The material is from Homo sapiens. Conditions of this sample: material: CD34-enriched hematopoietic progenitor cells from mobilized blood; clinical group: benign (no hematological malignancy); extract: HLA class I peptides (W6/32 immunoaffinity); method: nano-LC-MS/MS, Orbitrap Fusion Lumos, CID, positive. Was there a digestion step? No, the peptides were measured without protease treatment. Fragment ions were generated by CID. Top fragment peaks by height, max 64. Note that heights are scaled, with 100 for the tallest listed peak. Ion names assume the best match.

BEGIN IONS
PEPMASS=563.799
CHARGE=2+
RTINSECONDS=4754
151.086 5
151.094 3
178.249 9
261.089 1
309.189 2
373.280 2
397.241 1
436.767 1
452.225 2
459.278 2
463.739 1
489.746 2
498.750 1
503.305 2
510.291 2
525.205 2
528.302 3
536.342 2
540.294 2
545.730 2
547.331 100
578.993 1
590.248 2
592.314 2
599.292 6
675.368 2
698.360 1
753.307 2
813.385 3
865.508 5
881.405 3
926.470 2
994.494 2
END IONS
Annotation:
mz,ion
452.225,y3
599.292,y4
698.360,y5
813.385,y6
926.470,y7
463.739,y7++
528.302,b5
675.368,b6
510.291,b5-H2O
Candidate peptides:
  SLLDVFYNR [fairly high, 90%]
Mods: none
Formula: C52H79N13O15
Calculated mass: 1125.5819 Da
Intensity explained: 13%
Cleavages seen: 5 of 8
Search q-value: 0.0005
Protein's organism: Homo sapiens
Neutral mass: 1125.583 Da